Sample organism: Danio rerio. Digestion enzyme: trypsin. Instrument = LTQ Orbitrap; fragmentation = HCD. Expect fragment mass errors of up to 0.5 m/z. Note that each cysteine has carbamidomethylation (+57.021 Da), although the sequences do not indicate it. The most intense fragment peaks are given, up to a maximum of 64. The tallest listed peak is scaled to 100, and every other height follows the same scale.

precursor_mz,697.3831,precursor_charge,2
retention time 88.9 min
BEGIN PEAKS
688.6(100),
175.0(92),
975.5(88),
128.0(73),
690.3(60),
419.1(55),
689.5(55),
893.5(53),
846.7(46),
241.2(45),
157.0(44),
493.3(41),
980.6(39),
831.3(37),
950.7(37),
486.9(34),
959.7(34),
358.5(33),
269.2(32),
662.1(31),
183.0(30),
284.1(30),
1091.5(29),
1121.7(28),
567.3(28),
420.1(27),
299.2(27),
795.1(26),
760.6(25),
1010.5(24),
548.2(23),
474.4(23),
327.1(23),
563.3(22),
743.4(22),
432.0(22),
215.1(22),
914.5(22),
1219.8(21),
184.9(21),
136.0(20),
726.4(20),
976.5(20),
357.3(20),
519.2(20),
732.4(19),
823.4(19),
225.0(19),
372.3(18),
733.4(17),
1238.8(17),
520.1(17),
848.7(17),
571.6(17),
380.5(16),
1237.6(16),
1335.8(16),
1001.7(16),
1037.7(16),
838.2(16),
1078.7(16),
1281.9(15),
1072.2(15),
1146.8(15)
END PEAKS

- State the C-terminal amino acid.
  Arginine, written R.

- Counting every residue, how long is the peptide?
  Residues: 11.

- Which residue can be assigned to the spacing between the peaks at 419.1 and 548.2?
  Gap 129.1: glutamate (E), residue mass 129.0.

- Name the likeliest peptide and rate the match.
  RFDEIVAQFIR
Probability correct: 99%

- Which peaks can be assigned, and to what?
  y(1)-H2O 157.0, y(1) 175.0, b(3) 419.1, b(4) 548.2, y(4) 563.3, prec-H2O++ 688.6, a(6) 732.4, y(6) 733.4, b(6)-NH3 743.4, b(7) 831.3, y(8) 975.5, y(8) M+1 976.5, y(10) 1237.6

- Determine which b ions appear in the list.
  b3, b4 and b7.

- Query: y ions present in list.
  y1, y4, y6, y8 and y10.

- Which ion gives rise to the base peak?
  m/z 688.6 corresponds to prec-H2O++, i.e. the whole peptide after loss of water.

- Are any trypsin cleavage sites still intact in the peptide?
  1 left uncut: after R1.